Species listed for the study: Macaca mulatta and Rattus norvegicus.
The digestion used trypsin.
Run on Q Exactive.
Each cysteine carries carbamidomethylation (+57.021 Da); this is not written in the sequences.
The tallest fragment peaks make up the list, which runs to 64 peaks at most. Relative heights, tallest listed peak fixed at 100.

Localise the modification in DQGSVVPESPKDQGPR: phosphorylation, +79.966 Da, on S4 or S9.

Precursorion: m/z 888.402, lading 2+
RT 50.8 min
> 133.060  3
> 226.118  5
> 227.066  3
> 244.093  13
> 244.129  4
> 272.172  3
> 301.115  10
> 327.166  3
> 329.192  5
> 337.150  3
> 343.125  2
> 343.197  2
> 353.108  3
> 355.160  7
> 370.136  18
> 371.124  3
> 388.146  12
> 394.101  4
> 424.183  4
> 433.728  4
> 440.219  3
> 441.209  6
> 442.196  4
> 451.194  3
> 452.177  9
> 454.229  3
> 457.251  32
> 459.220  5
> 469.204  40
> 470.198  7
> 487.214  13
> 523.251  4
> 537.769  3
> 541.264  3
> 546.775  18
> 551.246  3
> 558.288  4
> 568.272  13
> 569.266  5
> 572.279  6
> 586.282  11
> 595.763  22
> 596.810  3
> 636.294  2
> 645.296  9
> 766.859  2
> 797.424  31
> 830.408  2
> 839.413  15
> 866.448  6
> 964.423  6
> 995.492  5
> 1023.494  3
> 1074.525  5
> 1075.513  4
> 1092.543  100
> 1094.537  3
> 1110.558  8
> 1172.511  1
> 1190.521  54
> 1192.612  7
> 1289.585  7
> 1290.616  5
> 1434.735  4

Supporting ion data: b(5) at 487.214, y(10)^2 at 595.763 and y(10) at 1190.521. Fit: S9, not S4. It sits on S9: DQGSVVPES(+79.97)PKDQGPR.

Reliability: 99%
Peaks accounted for: y(2) = 272.172 | y(3) = 329.192 | y(4) = 457.251 | y(5) = 572.279 | y(7) = 797.424 | y(8) = 964.423 | y(10) = 1190.521 | y(10)^2 = 595.763 | y(11) = 1289.585 | y(11)^2 = 645.296 | y(14)^2 = 766.859 | b(2) = 244.093 | b(3) = 301.115 | b(4) = 388.146 | b(5) = 487.214 | b(6) = 586.282 | y(8)-98 = 866.448 | y(8)-98^2 = 433.728 | y(9)-98 = 995.492 | y(10)-98 = 1092.543 | y(10)-18 = 1172.511 | y(10)-98^2 = 546.775 | y(11)-18^2 = 636.294 | y(14)-98 = 1434.735 | b(2)-17 = 227.066 | b(4)-18 = 370.136 | b(4)-17 = 371.124 | b(5)-18 = 469.204 | b(6)-18 = 568.272 | a(5) = 459.220 | a(6) = 558.288 | precursor-98^2 = 839.413 | internal KD = 244.129 | internal GSVV = 343.197 | internal PES(+79.97) = 394.101